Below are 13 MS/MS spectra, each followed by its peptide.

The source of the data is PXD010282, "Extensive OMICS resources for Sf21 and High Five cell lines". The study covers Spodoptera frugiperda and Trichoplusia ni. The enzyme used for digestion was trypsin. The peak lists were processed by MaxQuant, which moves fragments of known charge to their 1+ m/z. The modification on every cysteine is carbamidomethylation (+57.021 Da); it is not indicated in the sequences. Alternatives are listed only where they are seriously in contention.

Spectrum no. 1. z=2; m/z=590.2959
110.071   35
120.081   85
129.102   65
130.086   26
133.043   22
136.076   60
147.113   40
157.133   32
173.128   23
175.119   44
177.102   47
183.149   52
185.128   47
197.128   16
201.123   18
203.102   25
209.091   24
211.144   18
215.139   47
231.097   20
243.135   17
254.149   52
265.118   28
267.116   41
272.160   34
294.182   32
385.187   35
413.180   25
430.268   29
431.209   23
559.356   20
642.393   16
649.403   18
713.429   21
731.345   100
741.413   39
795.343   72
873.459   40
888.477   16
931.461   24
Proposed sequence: LECAM[Oxidation]ALLSR 0.90
Observed mass: 1178.577 Da
Fragment matches:
m/z 215.14: a2
m/z 175.12: y1
m/z 873.46: y8-CH4SO
m/z 133.04: Imm-C(cam)
m/z 713.43: y7-CH4SO
m/z 559.36: y5
m/z 243.14: b2
m/z 642.39: y6-CH4SO

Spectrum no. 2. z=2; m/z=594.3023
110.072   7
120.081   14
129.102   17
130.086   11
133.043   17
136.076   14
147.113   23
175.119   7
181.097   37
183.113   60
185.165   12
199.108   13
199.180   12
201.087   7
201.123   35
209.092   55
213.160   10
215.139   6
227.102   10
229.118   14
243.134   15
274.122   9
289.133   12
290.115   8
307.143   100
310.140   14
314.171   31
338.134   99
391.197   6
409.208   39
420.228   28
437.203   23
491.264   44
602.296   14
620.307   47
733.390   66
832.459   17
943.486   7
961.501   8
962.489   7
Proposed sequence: EPEVLEALCK 0.99
Observed mass: 1186.590 Da
Fragment matches:
m/z 307.14: y2
m/z 338.13: b3-H2O
m/z 733.39: y6
m/z 209.09: b2-H2O
m/z 620.31: y5
m/z 491.26: y4
m/z 201.12: EV-CO internal
m/z 314.17: LEA internal
m/z 420.23: y3
m/z 437.20: b4-H2O
m/z 147.11: y1
m/z 129.10: y1-H2O
m/z 133.04: Imm-C(cam)
m/z 832.46: y7
m/z 243.13: LE internal
m/z 602.30: y5-H2O
m/z 229.12: EV internal
m/z 199.11: a2
m/z 289.13: y2-H2O
m/z 185.17: VL-CO internal
m/z 130.09: y1-NH3
m/z 227.10: b2
m/z 213.16: VL internal
m/z 274.12: LC internal
m/z 290.12: y2-NH3
m/z 961.50: y8
m/z 943.49: y8-H2O
m/z 201.09: EA internal
m/z 215.14: LE-CO internal

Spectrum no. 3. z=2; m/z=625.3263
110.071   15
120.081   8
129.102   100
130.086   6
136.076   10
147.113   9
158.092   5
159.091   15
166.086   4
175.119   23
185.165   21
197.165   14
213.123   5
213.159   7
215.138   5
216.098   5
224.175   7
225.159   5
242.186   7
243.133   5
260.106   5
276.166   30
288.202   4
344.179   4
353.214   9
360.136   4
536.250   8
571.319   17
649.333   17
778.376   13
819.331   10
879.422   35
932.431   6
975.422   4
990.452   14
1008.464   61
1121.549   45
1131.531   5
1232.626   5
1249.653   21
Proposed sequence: KLETELMETR 0.99
Observed mass: 1248.638 Da
Fragment matches:
m/z 1008.46: y8
m/z 1121.55: y9
m/z 879.42: y7
m/z 276.17: y2
m/z 175.12: y1
m/z 649.33: y5
m/z 990.45: y8-H2O
m/z 778.38: y6
m/z 353.21: b3-H2O
m/z 536.25: y4
m/z 242.19: b2
m/z 224.18: b2-H2O
m/z 243.13: LE internal
m/z 158.09: y1-NH3
m/z 215.14: LE-CO internal
m/z 225.16: b2-NH3
m/z 344.18: LET internal

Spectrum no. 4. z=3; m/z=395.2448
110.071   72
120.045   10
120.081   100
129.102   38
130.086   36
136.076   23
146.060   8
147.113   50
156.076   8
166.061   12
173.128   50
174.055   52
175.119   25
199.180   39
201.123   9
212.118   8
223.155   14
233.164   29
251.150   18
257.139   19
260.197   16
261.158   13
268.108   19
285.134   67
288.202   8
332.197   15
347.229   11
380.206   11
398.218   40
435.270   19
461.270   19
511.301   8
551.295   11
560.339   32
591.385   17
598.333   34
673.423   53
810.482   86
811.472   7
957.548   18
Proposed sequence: LLFHLVNSLK 0.99
Observed mass: 1182.713 Da
Fragment matches:
m/z 120.08: Imm-F
m/z 810.48: y7
m/z 110.07: Imm-H
m/z 285.13: FH internal
m/z 673.42: y6
m/z 147.11: y1
m/z 173.13: SL-CO internal
m/z 398.22: LFH internal
m/z 199.18: a2
m/z 129.10: y1-H2O
m/z 130.09: y1-NH3
m/z 560.34: y5
m/z 233.16: LF-CO internal
m/z 257.14: FH-CO internal
m/z 461.27: y4
m/z 251.15: HL internal
m/z 957.55: y8
m/z 260.20: y2
m/z 223.16: HL-CO internal
m/z 261.16: LF internal
m/z 347.23: y3
m/z 201.12: SL internal
m/z 511.30: b4

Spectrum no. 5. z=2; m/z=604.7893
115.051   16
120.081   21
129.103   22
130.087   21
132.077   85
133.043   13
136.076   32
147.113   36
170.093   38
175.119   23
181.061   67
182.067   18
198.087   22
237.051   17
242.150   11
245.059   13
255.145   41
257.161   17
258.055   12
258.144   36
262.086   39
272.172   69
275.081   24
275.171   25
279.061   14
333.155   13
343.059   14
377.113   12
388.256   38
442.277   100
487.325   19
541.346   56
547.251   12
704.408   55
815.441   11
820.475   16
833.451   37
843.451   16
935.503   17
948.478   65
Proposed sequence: NCDGFQVLQK 0.99
Observed mass: 1207.564 Da
Fragment matches:
m/z 388.26: y3
m/z 258.14: y2-NH3
m/z 147.11: y1
m/z 275.17: y2
m/z 275.08: b2
m/z 129.10: y1-H2O
m/z 120.08: Imm-F
m/z 130.09: y1-NH3
m/z 487.33: y4
m/z 257.16: y2-H2O
m/z 133.04: Imm-C(cam)
m/z 258.06: b2-NH3

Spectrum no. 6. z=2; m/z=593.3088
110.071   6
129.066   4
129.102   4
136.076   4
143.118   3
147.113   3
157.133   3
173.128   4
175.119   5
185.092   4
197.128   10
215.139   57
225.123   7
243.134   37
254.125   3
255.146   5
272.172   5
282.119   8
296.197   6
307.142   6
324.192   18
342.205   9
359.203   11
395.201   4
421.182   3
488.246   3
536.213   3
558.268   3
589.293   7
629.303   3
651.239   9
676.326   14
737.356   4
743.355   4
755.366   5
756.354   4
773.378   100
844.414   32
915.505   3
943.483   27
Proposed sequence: EIVAPSTESPR 0.99
Observed mass: 1184.603 Da
Fragment matches:
m/z 773.38: y7
m/z 215.14: a2
m/z 243.13: b2
m/z 844.41: y8
m/z 943.48: y9
m/z 324.19: b3-H2O
m/z 676.33: y6
m/z 359.20: y3
m/z 342.21: b3
m/z 589.29: y5
m/z 225.12: b2-H2O
m/z 175.12: y1
m/z 255.15: y2-NH3
m/z 755.37: y7-H2O
m/z 272.17: y2
m/z 185.09: PS internal
m/z 756.35: y7-NH3
m/z 488.25: y4

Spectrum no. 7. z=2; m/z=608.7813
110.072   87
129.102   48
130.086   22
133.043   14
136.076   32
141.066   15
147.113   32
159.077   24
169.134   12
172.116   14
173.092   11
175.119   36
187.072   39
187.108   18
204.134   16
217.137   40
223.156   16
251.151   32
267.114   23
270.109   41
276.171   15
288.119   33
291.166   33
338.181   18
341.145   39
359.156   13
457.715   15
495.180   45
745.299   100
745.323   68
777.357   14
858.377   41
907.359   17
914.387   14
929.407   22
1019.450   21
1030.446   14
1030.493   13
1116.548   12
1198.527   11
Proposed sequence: GETALHICCR 0.99
Observed mass: 1215.548 Da
Fragment matches:
m/z 110.07: Imm-H
m/z 745.32: y5
m/z 495.18: y3
m/z 270.11: b3-H2O
m/z 341.15: b4-H2O
m/z 187.07: b2
m/z 175.12: y1
m/z 288.12: b3
m/z 159.08: a2
m/z 133.04: Imm-C(cam)
m/z 359.16: b4
m/z 1030.49: y8

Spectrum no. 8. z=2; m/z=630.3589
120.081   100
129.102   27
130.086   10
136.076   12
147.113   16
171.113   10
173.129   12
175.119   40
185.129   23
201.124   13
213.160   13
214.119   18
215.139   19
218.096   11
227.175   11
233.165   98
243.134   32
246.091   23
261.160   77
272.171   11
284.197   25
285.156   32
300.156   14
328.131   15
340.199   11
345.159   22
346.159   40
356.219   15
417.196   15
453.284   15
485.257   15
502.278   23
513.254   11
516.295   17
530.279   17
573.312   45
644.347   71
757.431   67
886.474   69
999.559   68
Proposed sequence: FLLELAAQQAR 0.99
Observed mass: 1258.703 Da
Fragment matches:
m/z 120.08: Imm-F
m/z 233.17: a2
m/z 261.16: b2
m/z 644.35: y6
m/z 886.47: y8
m/z 999.56: y9
m/z 757.43: y7
m/z 573.31: y5
m/z 175.12: y1
m/z 243.13: LE internal
m/z 185.13: LA internal
m/z 502.28: y4
m/z 215.14: LE-CO internal
m/z 356.22: LLE internal
m/z 227.18: LL internal

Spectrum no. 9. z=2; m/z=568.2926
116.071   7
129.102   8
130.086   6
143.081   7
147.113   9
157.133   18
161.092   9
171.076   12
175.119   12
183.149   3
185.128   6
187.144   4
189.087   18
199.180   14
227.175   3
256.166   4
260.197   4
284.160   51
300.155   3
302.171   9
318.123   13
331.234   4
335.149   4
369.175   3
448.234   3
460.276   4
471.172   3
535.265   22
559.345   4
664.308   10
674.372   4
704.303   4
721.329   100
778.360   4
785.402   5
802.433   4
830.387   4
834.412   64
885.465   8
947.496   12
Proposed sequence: STIIGESICR 0.99
Observed mass: 1134.571 Da
Fragment matches:
m/z 721.33: y6
m/z 834.41: y7
m/z 284.16: b3-H2O
m/z 535.27: y4
m/z 189.09: b2
m/z 199.18: II-CO internal
m/z 318.12: y2-NH3
m/z 175.12: y1
m/z 171.08: b2-H2O
m/z 947.50: y8
m/z 664.31: y5
m/z 161.09: a2
m/z 302.17: b3
m/z 704.30: y6-NH3
m/z 335.15: y2
m/z 448.23: y3
m/z 300.16: IGE internal
m/z 227.18: II internal

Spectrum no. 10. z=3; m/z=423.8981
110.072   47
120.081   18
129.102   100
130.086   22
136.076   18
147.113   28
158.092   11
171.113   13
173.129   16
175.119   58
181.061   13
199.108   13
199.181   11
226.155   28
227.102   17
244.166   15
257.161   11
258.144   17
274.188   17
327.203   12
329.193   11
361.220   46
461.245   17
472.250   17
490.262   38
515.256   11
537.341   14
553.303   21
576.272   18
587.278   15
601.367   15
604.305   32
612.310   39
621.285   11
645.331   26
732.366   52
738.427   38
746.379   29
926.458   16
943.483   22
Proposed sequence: TPKPELNESVR 0.99
Observed mass: 1268.672 Da
Fragment matches:
m/z 175.12: y1
m/z 361.22: y3
m/z 490.26: y4
m/z 604.31: y5
m/z 943.48: y8
m/z 553.30: b5
m/z 274.19: y2
m/z 472.25: y8++
m/z 926.46: y8-NH3
m/z 587.28: y5-NH3
m/z 171.11: a2
m/z 199.11: b2
m/z 327.20: b3
m/z 257.16: y2-NH3
m/z 158.09: y1-NH3

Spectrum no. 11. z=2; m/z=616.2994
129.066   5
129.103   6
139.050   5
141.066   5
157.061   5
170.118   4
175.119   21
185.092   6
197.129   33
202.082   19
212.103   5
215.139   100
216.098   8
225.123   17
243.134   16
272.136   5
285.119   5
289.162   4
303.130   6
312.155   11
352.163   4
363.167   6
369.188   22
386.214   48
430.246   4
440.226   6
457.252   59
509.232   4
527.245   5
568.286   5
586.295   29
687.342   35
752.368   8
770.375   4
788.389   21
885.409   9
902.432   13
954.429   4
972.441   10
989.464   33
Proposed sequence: ELSNTTEAPNR 0.99
Observed mass: 1230.584 Da
Fragment matches:
m/z 215.14: a2
m/z 457.25: y4
m/z 386.21: y3
m/z 687.34: y6
m/z 989.46: y9
m/z 586.30: y5
m/z 369.19: y3-NH3
m/z 788.39: y7
m/z 175.12: y1
m/z 202.08: SN internal
m/z 225.12: b2-H2O
m/z 243.13: b2
m/z 902.43: y8
m/z 312.16: b3-H2O
m/z 972.44: y9-NH3
m/z 885.41: y8-NH3
m/z 216.10: NT internal
m/z 440.23: y4-NH3
m/z 303.13: SNT internal
m/z 527.25: b5-H2O
m/z 285.12: SNT-H2O internal
m/z 568.29: y5-H2O
m/z 272.14: y2-NH3
m/z 212.10: PN internal
m/z 770.38: y7-H2O
m/z 289.16: y2

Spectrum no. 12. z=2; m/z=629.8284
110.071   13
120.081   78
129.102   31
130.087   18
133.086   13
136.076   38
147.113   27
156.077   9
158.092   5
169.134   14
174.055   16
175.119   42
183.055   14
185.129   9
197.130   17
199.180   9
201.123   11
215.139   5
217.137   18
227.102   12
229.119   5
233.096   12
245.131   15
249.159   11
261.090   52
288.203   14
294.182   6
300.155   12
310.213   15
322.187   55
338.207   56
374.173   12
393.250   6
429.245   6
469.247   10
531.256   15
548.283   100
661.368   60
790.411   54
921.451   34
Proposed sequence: [Gln->pyro-Glu]-QIIMELPEFR 0.99
Observed mass: 1257.642 Da
Fragment matches:
m/z 548.28: y4
m/z 120.08: Imm-F
m/z 661.37: y5
m/z 338.21: b3
m/z 322.19: y2
m/z 790.41: y6
m/z 261.09: ME internal
m/z 175.12: y1
m/z 921.45: y7
m/z 217.14: IM-CO internal
m/z 197.13: a2
m/z 531.26: y4-NH3
m/z 245.13: IM internal
m/z 310.21: a3
m/z 374.17: IME internal
m/z 233.10: ME-CO internal
m/z 227.10: PE internal
m/z 469.25: b4
m/z 158.09: y1-NH3

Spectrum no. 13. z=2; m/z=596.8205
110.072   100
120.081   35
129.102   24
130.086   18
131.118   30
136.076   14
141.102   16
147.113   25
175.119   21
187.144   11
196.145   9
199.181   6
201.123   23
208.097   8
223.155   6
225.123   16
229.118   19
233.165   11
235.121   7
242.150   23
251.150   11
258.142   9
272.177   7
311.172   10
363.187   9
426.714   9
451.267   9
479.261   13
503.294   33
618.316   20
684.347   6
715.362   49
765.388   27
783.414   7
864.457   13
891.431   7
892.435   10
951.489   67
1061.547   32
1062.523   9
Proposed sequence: IQSVFDNLTR 0.99
Observed mass: 1191.626 Da
Fragment matches:
m/z 951.49: y8
m/z 120.08: Imm-F
m/z 503.29: y4
m/z 1061.55: y9-H2O
m/z 765.39: y6
m/z 242.15: b2
m/z 175.12: y1
m/z 618.32: y5
m/z 225.12: b2-NH3
m/z 864.46: y7
m/z 311.17: b3-H2O
m/z 1062.52: y9-NH3